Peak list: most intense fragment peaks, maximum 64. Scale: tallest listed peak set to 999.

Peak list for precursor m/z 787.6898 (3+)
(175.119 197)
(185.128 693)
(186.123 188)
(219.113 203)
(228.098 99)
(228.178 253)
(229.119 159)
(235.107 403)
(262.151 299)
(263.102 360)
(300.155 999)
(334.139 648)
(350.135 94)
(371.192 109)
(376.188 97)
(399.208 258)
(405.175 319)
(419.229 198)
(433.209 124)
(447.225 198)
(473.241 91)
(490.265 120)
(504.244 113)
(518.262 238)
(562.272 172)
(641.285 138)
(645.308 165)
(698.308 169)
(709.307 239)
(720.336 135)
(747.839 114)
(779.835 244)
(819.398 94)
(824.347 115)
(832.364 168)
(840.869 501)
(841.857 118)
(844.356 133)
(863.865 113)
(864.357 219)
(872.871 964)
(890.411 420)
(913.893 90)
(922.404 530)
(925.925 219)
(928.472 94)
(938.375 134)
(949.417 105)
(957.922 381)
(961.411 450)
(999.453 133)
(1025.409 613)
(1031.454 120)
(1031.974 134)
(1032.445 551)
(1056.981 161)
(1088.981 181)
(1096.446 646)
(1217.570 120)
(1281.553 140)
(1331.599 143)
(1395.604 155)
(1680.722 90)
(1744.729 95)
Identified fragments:
y1: 175.119
b2: 185.128
internal-FA: 219.113
internal-LD: 229.119
internal-DF-CO: 235.107
y2: 262.151
internal-DF: 263.102
b3: 300.155
internal-DFA: 334.139
internal-GEY: 350.135
internal-LDF: 376.188
y3: 399.208
a4: 419.229
internal-DFAV: 433.209
b4: 447.225
a5: 490.265
b5: 518.262
y4: 562.272
y10^2+: 641.285
y5-CH4SO: 645.308
y11^2+: 698.308
y5: 709.307
y12-CH4SO^2+: 747.839
y12^2+: 779.835
y14-CH4SO^2+: 840.869
y13^2+: 844.356
y14-H2O^2+: 863.865
y14-NH3^2+: 864.357
y14^2+: 872.871
y15-NH3^2+: 913.893
y15^2+: 922.404
y16-CH4SO^2+: 925.925
y7: 938.375
y16-NH3^2+: 949.417
y16^2+: 957.922
y8-CH4SO: 961.411
y17-CH4SO^2+: 999.453
y8: 1025.409
y17^2+: 1031.454
y9-CH4SO: 1032.445
y18^2+: 1088.981
y9: 1096.446
y10-CH4SO: 1217.570
y10: 1281.553
y11-CH4SO: 1331.599
y11: 1395.604
y14: 1744.729
Interpretation: ALDFAVGEYNK(cam)ASNDM(ox)YHSR 90%
Modifications: carbamidomethylation on K11 and oxidation on M16
Molecular formula: C101H149N29O35S
Calculated mass: 2360.0492 Da
Precursor error: -0.7 ppm
Intensity explained: 83%
Bond coverage: 17 of 19
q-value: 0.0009
Protein: Cystatin-C (CST3, P01034)
Position in protein: 52-71
Order not shown by the fragments: A1-L2, N14-D15

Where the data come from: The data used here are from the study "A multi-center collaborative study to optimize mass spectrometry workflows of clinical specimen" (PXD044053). The sample was obtained from Homo sapiens. For digestion, trypsin was used. Fragmentation type: HCD.